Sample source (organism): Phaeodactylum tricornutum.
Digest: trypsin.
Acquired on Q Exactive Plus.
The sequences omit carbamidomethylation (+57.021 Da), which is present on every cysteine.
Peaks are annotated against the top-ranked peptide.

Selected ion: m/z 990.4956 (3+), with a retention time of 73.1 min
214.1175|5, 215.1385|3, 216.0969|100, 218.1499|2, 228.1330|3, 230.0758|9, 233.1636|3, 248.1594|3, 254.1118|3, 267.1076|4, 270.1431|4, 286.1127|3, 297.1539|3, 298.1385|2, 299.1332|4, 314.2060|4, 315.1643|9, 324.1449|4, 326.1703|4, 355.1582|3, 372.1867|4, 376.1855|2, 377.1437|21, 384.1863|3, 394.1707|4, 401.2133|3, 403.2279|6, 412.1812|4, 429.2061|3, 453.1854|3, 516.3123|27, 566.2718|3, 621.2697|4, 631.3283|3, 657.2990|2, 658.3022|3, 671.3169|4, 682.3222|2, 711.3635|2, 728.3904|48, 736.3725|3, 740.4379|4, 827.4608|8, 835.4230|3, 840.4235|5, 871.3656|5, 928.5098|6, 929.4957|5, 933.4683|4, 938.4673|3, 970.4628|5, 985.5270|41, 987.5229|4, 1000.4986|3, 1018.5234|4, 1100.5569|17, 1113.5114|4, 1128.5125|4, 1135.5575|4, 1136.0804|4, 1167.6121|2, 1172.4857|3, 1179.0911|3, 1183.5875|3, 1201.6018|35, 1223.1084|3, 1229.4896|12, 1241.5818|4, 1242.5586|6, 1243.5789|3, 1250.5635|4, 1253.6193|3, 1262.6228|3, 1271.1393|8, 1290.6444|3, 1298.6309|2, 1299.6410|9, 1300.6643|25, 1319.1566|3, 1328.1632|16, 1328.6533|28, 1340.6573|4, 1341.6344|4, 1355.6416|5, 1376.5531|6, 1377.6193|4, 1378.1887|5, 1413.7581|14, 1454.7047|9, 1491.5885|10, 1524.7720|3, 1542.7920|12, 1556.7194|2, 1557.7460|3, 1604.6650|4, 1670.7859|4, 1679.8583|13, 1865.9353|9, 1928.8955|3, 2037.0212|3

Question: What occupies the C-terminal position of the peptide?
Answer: Arginine (R).

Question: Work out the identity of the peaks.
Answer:
403.2279  y3 +VER
516.3123  y4 +I
728.3904  y6 +PD
827.4608  y7 +V
928.5098  y8 +T
985.5270  y9 +G
1100.5569  y10 +D
1201.6018  y11 +T
1300.6643  y12 +V
1413.7581  y13 +L
1542.7920  y14 +E
1679.8583  y15 +H
840.4235  y15++
1865.9353  y16 +W
933.4683  y16++
1018.5234  y18++ +GI
1135.5575  y20++ +SF
1179.0911  y21++ +S
1271.1393  y23++ +PS
1299.6410  y24++ +G
1328.1632  y25++ +G
216.0969  b2 +TN
315.1643  b3 +V
372.1867  b4 +G
429.2061  b5 +G
1556.7194  b15
711.3635  y6-NH3
1183.5875  y11-H2O
1524.7720  y14-H2O
1262.6228  y23-NH3++
1290.6444  y24-H2O++
1319.1566  y25-H2O++
297.1539  b3-H2O
298.1385  b3-NH3
355.1582  b4-NH3
412.1812  b5-NH3
682.3222  b8-H2O
401.2133  a5
214.1175  internal NV
267.1076  internal HE
299.1332  internal GGPS
314.2060  internal LVT
324.1449  internal WH
326.1703  internal PDI
453.1854  internal WHE
566.2718  internal IWHE
1328.6533  y25++ isotope

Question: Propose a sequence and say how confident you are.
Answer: TNVGGPSSSFGIWHELVTDGTVPDIVER
How sure: 99%